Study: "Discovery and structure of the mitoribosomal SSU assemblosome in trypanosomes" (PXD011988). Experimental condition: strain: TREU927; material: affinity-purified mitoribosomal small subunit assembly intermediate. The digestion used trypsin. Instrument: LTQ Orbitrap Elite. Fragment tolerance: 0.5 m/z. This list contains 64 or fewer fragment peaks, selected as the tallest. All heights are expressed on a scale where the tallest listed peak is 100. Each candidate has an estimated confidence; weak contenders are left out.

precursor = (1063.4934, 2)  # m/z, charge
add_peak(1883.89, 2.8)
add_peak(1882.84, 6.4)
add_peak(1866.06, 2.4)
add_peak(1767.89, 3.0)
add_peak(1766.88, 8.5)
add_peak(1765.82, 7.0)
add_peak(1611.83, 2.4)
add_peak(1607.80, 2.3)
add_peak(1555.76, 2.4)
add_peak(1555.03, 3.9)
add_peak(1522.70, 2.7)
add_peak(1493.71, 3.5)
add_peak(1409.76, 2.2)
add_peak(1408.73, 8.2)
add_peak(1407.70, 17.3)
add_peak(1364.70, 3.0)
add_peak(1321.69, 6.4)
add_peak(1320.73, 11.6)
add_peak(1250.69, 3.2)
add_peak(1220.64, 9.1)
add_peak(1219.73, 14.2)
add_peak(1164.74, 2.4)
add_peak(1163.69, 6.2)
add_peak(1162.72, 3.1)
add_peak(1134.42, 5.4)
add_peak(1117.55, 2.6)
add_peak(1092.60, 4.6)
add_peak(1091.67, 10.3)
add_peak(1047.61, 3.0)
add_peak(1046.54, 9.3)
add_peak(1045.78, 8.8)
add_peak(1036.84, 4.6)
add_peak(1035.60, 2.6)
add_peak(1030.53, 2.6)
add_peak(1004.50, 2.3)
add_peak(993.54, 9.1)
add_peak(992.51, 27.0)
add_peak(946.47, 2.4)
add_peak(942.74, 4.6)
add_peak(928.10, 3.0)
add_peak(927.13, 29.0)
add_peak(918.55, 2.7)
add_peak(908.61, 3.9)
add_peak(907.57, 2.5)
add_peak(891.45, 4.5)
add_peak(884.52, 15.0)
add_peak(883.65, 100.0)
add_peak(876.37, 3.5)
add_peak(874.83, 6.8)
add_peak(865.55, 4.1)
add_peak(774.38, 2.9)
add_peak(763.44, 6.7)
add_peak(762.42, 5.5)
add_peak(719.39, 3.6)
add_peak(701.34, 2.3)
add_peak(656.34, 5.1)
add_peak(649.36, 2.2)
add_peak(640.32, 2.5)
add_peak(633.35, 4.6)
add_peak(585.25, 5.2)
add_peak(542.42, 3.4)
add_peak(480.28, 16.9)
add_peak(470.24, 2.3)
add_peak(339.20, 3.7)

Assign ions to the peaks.
633.35 is y5, 762.42 is y6 +E, 891.45 is y7 +E, 992.51 is y8 +T, 1091.67 is y9 +V, 1162.72 is y10 +A, 1219.73 is y11 +G, 1320.73 is y12 +T, 1407.70 is y13 +S, 1611.83 is y15 +GF, 1765.82 is y17 +PG, 883.65 is y17(2+), 927.13 is y18(2+) +S, 719.39 is b8, 907.57 is b10 +ST, 1035.60 is b12 +GA, 1134.42 is b13 +V, 1364.70 is b15 +TE, 1493.71 is b16 +E, 1607.80 is b17 +N, 1882.84 is b19 +FQ, 701.34 is b8-H2O, 946.47 is b11-H2O, 993.54 is y8 iso1, 1092.60 is y9 iso1, 1220.64 is y11 iso1, 1321.69 is y12 iso1, 1408.73 is y13 iso1, 1766.88 is y17 iso1, 1883.89 is b19 iso1

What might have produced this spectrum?
1. AAMSPGGFSTGAVTEENFQPK (prob. 0.99)

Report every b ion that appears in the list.
b8, b10, b12, b13, b15, b16, b17 and b19.

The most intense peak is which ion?
That peak, m/z 883.65, is y17(2+): the last 17 residues (PGGFSTGAVTEENFQPK), charge 2+.